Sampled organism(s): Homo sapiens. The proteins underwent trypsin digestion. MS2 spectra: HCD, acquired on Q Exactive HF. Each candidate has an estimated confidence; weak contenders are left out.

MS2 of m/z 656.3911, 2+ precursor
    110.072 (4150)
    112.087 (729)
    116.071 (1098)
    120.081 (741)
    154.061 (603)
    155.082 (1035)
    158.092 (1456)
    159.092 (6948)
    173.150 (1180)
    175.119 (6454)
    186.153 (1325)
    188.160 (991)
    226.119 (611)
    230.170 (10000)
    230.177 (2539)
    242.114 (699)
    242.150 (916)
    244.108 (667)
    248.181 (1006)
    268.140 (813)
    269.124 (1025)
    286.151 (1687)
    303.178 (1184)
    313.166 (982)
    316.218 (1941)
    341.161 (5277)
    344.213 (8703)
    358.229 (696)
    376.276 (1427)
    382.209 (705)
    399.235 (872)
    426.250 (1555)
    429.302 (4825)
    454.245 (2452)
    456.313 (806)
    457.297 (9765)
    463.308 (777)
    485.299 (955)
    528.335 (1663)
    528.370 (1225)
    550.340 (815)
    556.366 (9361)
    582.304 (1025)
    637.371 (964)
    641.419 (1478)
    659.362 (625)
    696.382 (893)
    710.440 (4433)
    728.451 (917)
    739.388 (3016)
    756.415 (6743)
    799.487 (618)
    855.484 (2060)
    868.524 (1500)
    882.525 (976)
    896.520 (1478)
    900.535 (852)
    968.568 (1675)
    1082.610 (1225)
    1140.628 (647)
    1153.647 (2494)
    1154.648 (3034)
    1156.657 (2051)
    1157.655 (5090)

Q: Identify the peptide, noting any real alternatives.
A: (+229.16)-NIVPGWLQR (confidence 99%)

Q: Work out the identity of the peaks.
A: R-NH3 immonium at 112.09 | int(PG) at 155.08 | y1-NH3+ at 158.09 | W immonium at 159.09 | y1+ at 175.12 | intact tag at 230.17 | int(LQ) at 242.15 | int(GW) at 244.11 | y2-NH3+ at 286.15 | y2+ at 303.18 | a1+ at 316.22 | int(PGW) at 341.16 | b1+ at 344.21 | y3-NH3+ at 399.24 | a2+ at 429.30 | int(PGWL) at 454.25 | b2+ at 457.30 | a3+ at 528.37 | b3+ at 556.37 | int(PGWLQ) at 582.30 | y5+ at 659.36 | b5+ at 710.44 | y6-NH3+ at 739.39 | y6+ at 756.42 | y7+ at 855.48 | a6+ at 868.52 | b6+ at 896.52 | y8+ at 968.57

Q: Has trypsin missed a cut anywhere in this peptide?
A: Count: 0.